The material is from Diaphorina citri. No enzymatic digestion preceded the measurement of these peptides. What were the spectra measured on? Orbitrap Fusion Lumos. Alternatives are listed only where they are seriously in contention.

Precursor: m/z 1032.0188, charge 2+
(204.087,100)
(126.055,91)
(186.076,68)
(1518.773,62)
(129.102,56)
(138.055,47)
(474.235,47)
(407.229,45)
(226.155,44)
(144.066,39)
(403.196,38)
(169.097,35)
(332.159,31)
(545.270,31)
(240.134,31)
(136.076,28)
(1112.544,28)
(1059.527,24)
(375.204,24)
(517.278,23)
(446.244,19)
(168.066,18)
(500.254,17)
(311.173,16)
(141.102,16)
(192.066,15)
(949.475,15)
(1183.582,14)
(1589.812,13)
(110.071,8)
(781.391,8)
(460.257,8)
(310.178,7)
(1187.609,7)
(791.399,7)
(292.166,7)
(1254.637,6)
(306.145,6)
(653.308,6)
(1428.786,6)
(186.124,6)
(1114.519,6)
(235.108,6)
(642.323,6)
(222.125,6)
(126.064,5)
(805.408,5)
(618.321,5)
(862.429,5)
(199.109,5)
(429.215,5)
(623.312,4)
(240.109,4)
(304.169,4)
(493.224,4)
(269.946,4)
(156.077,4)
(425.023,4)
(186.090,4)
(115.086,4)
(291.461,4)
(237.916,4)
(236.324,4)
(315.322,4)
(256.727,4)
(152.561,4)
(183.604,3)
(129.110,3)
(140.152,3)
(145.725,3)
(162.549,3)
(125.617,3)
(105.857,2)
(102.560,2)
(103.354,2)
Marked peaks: 310.18 [y2 +KY]; 407.23 [y3 +P]; 1059.53 [y9]; 1187.61 [y10 +K]; 1518.77 [y13 +PAY]; 1589.81 [y14 +A]; 169.10 [b2 +AP]; 240.13 [b3 +A]; 403.20 [b4 +Y]; 474.24 [b5 +A]; 545.27 [b6 +A]; 642.32 [b7 +P]; 292.17 [y2-H2O]; 222.13 [b3-H2O]; 141.10 [a2]; 375.20 [a4]; 517.28 [a6]; 306.15 [int AYA]; 311.17 [int AAPA]; 332.16 [int PAY]; 460.26 [int PAYK]; 136.08 [Imm-Y]
Proposed sequence: APAYAAPAYKPAYSAYPKY, probability 0.99
Modifications: none; Elemental formula: C101H139N21O26; Monoisotopic mass: 2062.0200 Da; Precursor error: +1.5 ppm; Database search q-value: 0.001; Source protein: Cuticle protein 7-like (LOC103507855, A0A1S3CYX2); Position in protein: 121-139; Taxon: Diaphorina citri